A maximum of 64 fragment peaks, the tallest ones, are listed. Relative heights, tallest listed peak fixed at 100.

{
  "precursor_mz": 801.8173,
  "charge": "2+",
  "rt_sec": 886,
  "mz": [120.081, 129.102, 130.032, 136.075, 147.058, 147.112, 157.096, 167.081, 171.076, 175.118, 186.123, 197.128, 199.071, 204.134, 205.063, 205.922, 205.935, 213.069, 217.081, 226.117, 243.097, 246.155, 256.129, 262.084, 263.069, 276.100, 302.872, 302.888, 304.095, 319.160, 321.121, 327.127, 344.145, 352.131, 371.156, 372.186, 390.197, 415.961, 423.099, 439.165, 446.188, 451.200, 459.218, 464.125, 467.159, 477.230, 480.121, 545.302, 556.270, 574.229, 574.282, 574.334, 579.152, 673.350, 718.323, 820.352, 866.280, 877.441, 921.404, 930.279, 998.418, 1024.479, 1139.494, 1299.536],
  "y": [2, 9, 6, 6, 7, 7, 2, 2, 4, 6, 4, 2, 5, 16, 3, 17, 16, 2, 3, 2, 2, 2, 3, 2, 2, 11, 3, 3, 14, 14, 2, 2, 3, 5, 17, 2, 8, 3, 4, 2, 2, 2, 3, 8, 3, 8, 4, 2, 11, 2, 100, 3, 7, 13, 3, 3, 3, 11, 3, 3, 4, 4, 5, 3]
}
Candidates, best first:
1) C(cam)E(me)C(cam)DM(ox)GFVPSADGK, probability 90%
Share of listed intensity explained: 71%; Backbone bonds with an ion: 11 of 13; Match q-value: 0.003; Protein match: Fibrillin-1 (Fbn1, Q61554); Precursor neutral mass: 1601.620 Da
Fragment matches:
- 120.081: immonium F
- 129.102: y_1-18
- 147.112: y_1
- 186.123: y_2-18
- 197.128: int(VP)
- 204.134: y_2
- 205.063: int(M(ox)G)
- 256.129: int(PSA)
- 263.069: int(DM(ox))
- 276.100: a_2
- 304.095: b_2
- 319.160: y_3
- 352.131: int(M(ox)GF)
- 371.156: int(PSAD)
- 372.186: y_4-18
- 390.197: y_4
- 423.099: int(C(cam)DM(ox))
- 451.200: int(M(ox)GFV)
- 459.218: y_5-18
- 464.125: b_3
- 467.159: int(DM(ox)GF)
- 477.230: y_5
- 480.121: int(C(cam)DM(ox)G)
- 556.270: y_6-18
- 574.282: y_6
- 579.152: b_4
- 673.350: y_7
- 866.280: b_7-64
- 877.441: y_9
- 930.279: b_7
- 1024.479: y_10
- 1139.494: y_11
- 1299.536: y_12

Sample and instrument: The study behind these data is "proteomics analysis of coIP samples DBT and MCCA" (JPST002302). Sample source (organism): Mus musculus. Cleaved with trypsin. The spectra come from Q Exactive, and fragmentation was by HCD.